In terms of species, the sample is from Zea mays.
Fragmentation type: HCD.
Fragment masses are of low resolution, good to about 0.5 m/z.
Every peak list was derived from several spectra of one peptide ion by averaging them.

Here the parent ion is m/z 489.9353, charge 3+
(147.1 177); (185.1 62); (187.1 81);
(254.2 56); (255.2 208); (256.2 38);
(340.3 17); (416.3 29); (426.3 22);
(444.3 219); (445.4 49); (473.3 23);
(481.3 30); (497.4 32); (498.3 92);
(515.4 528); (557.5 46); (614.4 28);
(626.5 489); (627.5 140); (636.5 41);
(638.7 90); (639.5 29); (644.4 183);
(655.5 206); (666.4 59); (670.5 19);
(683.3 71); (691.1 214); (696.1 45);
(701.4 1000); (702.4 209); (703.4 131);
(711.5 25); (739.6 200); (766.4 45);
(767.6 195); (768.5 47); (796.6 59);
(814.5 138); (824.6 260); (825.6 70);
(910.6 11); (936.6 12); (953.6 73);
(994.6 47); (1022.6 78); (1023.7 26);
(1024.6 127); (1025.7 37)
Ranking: {"SSIRPLLGENEPR": "99%"}
Modified residues: none | Theoretical neutral mass: 1466.7841 Da | Explained intensity: 79% | Residues the ladder does not order: S2-R4, P5-L6, N10-R13
Interpreted peaks: 701.4 -> y6, 515.4 -> y4, 626.5 -> a6 or y5-H2O, 824.6 -> b8, 444.3 -> b4, 691.1 -> y12²⁺, 702.4 -> y6+i, 255.2 -> y2-NH3, 739.6 -> a7, 767.6 -> b7, 644.4 -> y5, 147.1 -> a2, 814.5 -> y7, 1024.6 -> y9, 498.3 -> y4-NH3, 638.7 -> b12-H2O²⁺ or y11-H2O²⁺, 953.6 -> b9, 683.3 -> y6-H2O, 825.6 -> b8+i, 254.2 -> y2-H2O, 445.4 -> b4+i, 768.5 -> b7+i, 636.5 -> b6-H2O, 1025.7 -> y9+i, 416.3 -> a4, 426.3 -> b4-H2O, 936.6 -> b9-NH3